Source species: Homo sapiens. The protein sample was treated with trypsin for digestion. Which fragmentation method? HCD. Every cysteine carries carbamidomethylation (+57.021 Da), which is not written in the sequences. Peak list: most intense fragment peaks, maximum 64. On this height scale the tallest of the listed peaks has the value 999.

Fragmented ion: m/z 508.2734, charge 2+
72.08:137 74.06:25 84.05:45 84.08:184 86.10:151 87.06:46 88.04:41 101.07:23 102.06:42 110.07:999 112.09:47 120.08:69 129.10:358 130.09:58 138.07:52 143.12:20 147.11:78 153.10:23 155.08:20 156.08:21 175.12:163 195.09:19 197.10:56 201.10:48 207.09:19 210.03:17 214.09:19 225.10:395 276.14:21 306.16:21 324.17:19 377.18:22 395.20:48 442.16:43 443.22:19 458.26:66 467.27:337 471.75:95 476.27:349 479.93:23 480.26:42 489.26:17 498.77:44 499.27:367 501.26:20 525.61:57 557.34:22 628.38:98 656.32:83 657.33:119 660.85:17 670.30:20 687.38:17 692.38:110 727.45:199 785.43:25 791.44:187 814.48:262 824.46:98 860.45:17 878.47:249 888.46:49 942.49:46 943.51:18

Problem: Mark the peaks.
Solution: 110.07 [imm H], 225.10 [b2], 499.27 [parent-H2O++], 476.27 [parent-CH4SO++], 814.48 [y8-CH4SO], 878.47 [y8], 727.45 [y7-CH4SO], 791.44 [y7], 175.12 [y1], 72.08 [imm V], 692.38 [y6], 628.38 [y6-CH4SO], 197.10 [a2], 395.20 [b4], 112.09 [imm R-NH3], 74.06 [imm T], 557.34 [y5-CH4SO], 306.16 [b3-H2O], 207.09 [b2-H2O], 324.17 [b3]

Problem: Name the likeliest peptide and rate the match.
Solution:
  HSVAVM[+15.9949]TVR (prob. 99%)

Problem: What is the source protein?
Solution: Serine/threonine-protein kinase RIO1 (RIOK1, Q9BRS2), residues 371 to 379.

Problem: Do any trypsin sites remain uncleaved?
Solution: No site was missed.

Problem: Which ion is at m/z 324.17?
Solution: The signal at m/z 324.17 corresponds to b3, namely the first 3 residues (HSV), charge 1+.